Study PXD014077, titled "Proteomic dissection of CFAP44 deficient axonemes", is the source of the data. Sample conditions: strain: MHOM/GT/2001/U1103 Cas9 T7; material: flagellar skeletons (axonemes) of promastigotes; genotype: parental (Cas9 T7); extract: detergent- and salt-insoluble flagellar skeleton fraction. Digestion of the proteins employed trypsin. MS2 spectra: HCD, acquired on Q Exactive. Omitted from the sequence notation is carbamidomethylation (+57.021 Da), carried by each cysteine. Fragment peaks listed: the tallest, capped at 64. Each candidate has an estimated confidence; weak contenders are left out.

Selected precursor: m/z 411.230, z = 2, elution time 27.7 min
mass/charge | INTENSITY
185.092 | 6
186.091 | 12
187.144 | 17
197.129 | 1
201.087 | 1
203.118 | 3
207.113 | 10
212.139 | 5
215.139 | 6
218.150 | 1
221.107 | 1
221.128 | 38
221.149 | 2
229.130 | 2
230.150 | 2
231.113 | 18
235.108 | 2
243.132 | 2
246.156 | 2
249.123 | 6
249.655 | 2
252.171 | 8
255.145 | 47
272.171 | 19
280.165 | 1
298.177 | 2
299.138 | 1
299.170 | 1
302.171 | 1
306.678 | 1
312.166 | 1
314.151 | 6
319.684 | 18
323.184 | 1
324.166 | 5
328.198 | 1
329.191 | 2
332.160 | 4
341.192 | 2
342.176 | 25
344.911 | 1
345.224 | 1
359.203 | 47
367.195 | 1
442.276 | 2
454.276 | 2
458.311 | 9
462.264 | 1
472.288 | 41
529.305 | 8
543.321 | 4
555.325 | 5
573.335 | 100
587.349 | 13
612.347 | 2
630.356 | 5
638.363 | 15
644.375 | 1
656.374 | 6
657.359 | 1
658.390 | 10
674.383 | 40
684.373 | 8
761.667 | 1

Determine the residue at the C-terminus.
Arginine [R].

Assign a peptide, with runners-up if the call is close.
FTTISPR 0.99

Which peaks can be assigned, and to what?
internal SP 185.09, internal TI-CO 187.14, internal TI-H2O 197.13, internal TI 215.14, a2 221.13, b2-H2O 231.11, b2 249.12, y2-NH3 255.15, y2 272.17, internal ISP-H2O 280.17, internal ISP 298.18, internal TIS 302.17, b3-H2O 332.16, y3-H2O 341.19, y3-NH3 342.18, y3 359.20, y4-H2O 454.28, y4 472.29, y5-H2O 555.33, y5 573.34, y6-H2O 656.37, y6-NH3 657.36, y6 674.38
Further peaks fit a co-eluting peptide: YAELVAR/2 at m/z 411.23, with b2 235.11, y2 246.16, y3 345.22, y4 458.31, y5 587.35, y6 658.39